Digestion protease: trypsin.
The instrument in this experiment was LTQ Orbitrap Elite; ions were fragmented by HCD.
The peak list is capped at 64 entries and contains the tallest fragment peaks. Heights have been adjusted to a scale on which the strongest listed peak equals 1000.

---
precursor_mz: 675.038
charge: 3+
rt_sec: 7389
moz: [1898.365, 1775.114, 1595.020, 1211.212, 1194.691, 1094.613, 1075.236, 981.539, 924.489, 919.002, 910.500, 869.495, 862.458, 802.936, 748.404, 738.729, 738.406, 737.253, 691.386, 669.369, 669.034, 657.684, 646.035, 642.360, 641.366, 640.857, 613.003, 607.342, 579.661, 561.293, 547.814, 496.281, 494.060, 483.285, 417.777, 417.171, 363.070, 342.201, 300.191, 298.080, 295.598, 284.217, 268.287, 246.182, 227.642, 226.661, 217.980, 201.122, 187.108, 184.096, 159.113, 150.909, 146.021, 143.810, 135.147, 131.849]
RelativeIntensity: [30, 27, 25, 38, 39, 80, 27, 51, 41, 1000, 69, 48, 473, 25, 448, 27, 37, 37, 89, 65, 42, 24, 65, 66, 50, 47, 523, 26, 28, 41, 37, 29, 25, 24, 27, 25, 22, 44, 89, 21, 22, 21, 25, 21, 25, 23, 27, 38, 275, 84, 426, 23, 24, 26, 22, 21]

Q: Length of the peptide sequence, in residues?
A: It contains 17 residues.

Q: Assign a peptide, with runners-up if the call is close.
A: SVLK(+100.02)NTSVIDKIESYVK - 0.99

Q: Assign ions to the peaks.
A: a2 = 159.113; b2 = 187.108; y2 = 246.182; b3 = 300.191; internal LK(+100.02) = 342.201; y4 = 496.281; y9(2+) = 547.814; y15(3+) = 613.003; y11(2+) = 640.857; precursor-H2O(3+) = 669.034; precursor-NH3(3+) = 669.369; y12(2+) = 691.386; y6 = 738.406; y13(2+) = 748.404; y14(2+) = 862.458; y15-NH3(2+) = 910.500; y15(2+) = 919.002; y8 = 981.539; y9 = 1094.613